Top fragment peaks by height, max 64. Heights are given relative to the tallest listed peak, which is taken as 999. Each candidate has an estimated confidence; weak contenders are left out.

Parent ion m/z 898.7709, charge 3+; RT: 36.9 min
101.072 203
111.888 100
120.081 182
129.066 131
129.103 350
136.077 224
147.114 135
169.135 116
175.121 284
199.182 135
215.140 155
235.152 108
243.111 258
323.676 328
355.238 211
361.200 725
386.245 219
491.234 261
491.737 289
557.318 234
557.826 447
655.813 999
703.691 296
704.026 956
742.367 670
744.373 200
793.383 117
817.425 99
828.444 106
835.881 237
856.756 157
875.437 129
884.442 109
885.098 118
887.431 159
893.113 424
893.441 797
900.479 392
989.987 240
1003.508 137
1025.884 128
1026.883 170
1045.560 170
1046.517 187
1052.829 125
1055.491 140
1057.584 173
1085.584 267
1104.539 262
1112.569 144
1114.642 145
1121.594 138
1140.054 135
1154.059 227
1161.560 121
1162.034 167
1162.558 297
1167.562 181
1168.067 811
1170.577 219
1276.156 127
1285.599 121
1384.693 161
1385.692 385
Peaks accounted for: 101.072 = a2, 120.081 = imm. F, 129.066 = b2, 136.077 = imm. Y, 175.121 = y1, 243.111 = b3, 323.676 = y4(2+), 361.200 = y2, 491.234 = y7(2+), 491.737 = y7(2+) iso1, 655.813 = y10(2+), 989.987 = y16-NH3(2+), 1046.517 = y17-NH3(2+), 1161.560 = y19-NH3(2+), 1167.562 = b21(2+), 1384.693 = b13
Candidate: GANLDDLGLRFPDLSEGYDREWR - probable, 90%
Modifications: none
Theoretical neutral mass: 2693.2834 Da
Precursor error: +2.8 ppm
Matched intensity: 29%
Bonds covered: 7 of 22
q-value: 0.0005
Species: Acididesulfobacillus acetoxydans
Observed mass: 2693.291 Da

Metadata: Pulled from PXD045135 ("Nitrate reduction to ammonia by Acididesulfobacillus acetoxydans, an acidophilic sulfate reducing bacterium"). The sample originates from Acididesulfobacillus acetoxydans. Recorded for this sample: strain: DSM 29876; material: cells; medium: anoxic basal medium with glycerol and yeast extract; time: mid-exponential phase; treatment: nitrate as electron acceptor (20 mM nitrate). Protease: trypsin. Acquisition details: instrument Orbitrap Exploris 480, fragmentation HCD.